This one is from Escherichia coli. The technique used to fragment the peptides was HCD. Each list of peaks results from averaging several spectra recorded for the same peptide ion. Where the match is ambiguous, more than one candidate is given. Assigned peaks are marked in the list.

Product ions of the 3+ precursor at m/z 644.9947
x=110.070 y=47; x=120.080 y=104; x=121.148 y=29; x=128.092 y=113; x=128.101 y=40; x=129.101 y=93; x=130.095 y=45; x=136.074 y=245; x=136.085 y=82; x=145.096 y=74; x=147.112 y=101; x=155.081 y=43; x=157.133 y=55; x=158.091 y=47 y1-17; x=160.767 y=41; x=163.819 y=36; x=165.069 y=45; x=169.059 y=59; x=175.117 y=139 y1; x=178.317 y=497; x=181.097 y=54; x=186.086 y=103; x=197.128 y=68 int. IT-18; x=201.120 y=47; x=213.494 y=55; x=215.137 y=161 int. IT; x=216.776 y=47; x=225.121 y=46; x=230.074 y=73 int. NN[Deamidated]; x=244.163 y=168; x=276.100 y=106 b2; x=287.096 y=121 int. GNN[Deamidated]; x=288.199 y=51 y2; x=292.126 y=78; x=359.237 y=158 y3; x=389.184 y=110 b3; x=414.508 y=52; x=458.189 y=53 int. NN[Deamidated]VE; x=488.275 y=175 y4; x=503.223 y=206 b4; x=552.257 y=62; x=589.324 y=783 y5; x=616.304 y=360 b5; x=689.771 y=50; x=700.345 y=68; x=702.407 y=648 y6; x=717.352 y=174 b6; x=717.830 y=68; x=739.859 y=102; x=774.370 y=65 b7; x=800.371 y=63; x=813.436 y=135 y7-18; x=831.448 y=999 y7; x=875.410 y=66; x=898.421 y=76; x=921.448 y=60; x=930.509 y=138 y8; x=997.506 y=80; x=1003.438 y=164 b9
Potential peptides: {"M[Oxidation]QLNITGNN[Deamidated]VEITEALR": "60%", "M[Oxidation]QLNITGN[Deamidated]NVEITEALR": "35%"}
The fragments leave the site open.
Taxon: Escherichia coli